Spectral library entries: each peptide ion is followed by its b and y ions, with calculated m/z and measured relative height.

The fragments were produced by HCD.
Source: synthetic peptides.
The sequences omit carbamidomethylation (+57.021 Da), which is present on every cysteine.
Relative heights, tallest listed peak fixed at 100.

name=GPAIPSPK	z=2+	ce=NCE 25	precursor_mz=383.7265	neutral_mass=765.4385
peak_mz      Abund        ion
--------------------------------------
147.113      3            y1
155.081      37           b2
226.119      55           b3
244.166      35           y2
331.198      7            y3
339.203      11           b4
355.216      35           y7^2
428.250      100          y4
541.334      28           y5
612.372      83           y6

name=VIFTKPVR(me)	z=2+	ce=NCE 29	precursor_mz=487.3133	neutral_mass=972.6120
peak_mz      Abund        ion
--------------------------------------
189.135      16           y1
213.160      40           b2
257.179      4            y4^2
307.703      8            y5^2
360.228      5            b3
381.237      97           y6^2
385.256      39           y3
437.779      32           y7^2
461.276      2            b4
513.351      24           y4
614.398      47           y5
761.467      100          y6
874.551      3            y7

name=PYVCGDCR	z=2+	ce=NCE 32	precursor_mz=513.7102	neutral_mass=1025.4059
peak_mz      Abund        ion
--------------------------------------
175.119      3            y1
261.123      66           b2
334.118      3            y5^2
335.150      64           y2
360.192      12           b3
383.652      2            y6^2
450.177      2            y3
465.184      1            y7^2
507.198      17           y4
520.222      2            b4
667.229      72           y5
692.271      5            b6
766.297      100          y6
929.360      52           y7